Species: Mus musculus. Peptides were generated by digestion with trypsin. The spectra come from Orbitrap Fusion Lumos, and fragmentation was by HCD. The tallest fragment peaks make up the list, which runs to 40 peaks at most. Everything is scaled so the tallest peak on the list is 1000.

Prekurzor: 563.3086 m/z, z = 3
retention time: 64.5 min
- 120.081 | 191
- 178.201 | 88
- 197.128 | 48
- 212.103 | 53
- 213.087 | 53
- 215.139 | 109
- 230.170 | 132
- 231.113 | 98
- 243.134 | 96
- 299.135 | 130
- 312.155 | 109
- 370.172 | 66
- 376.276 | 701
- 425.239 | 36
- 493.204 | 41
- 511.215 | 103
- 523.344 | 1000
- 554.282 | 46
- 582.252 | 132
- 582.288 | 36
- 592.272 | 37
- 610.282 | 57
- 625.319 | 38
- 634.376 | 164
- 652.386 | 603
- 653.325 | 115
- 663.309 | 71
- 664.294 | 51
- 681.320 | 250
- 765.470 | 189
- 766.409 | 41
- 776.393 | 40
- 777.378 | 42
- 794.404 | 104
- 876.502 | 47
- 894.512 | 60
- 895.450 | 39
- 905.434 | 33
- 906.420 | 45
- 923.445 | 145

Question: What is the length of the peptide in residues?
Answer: 13 residues.

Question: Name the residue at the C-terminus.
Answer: Lysine, i.e. K.

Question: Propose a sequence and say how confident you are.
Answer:
1. APNSPDVLEIEFK[TMT6plex] - almost certain, 99%

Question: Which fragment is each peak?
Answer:
376.28 y1
523.34 y2
652.39 y3
765.47 y4
894.51 y5
370.17 b4
582.25 b6
681.32 b7
794.40 b8
923.45 b9
634.38 y3-H2O
876.50 y5-H2O
663.31 b7-H2O
664.29 b7-NH3
776.39 b8-H2O
777.38 b8-NH3
905.43 b9-H2O
906.42 b9-NH3
653.33 a7
766.41 a8
895.45 a9
212.10 int PN
213.09 int PD
215.14 int LE-CO
243.13 int LE
299.14 int PNS
312.16 int PDV
425.24 int PDVL
511.22 int PNSPD
554.28 int PDVLE
610.28 int PNSPDV
120.08 imm. F
230.17 cleaved tag

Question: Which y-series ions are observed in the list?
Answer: y1, y2, y3, y4 and y5.

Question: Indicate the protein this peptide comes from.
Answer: Argininosuccinate synthase (Ass1, P16460), residues 216 to 228.